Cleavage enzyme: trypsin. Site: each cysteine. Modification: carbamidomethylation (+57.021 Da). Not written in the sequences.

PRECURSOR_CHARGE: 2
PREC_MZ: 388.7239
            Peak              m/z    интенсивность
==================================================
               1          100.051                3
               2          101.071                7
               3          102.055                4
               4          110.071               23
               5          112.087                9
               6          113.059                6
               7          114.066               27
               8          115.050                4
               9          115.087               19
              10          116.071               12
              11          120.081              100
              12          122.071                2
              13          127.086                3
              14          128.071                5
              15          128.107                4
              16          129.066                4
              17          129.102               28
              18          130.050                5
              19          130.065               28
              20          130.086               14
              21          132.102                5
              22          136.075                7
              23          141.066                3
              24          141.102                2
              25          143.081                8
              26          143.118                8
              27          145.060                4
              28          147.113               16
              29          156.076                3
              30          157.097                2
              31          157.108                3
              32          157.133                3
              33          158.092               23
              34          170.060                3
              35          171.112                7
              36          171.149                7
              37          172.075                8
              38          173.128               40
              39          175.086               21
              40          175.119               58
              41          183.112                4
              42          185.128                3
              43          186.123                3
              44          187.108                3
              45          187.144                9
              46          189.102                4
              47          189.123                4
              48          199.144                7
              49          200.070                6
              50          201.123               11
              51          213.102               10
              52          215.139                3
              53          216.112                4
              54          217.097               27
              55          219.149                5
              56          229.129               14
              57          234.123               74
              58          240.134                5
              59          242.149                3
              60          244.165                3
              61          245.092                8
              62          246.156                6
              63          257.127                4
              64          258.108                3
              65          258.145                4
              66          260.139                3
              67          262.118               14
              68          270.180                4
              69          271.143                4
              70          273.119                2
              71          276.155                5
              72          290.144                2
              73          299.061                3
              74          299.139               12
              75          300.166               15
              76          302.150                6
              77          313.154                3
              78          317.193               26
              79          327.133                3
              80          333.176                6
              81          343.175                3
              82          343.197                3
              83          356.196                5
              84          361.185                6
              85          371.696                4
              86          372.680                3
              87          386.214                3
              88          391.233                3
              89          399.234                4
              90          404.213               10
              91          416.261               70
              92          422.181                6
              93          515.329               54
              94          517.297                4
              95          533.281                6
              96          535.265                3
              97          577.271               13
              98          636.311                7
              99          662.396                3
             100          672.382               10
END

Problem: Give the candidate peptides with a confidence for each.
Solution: NFVVAAR (prob. 0.99)

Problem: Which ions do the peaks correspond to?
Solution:
112.087 → imm(R-NH3)
115.087 → internal AA-CO
120.081 → imm(F)
143.081 → internal AA
143.118 → internal VA-CO
157.108 → y(1)-H2O
158.092 → y(1)-NH3
171.112 → internal VA
171.149 → internal VV-CO
175.119 → y(1)
199.144 → internal VV
229.129 → y(2)-NH3
234.123 → a(2)
242.149 → internal VAA
245.092 → b(2)-NH3
246.156 → y(2)
262.118 → b(2)
270.180 → internal VVA
300.166 → y(3)-NH3
317.193 → y(3)
343.175 → b(3)-H2O
361.185 → b(3)
399.234 → y(4)-NH3
416.261 → y(4)
515.329 → y(5)
662.396 → y(6)

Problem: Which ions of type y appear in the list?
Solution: y1, y2, y3, y4, y5 and y6.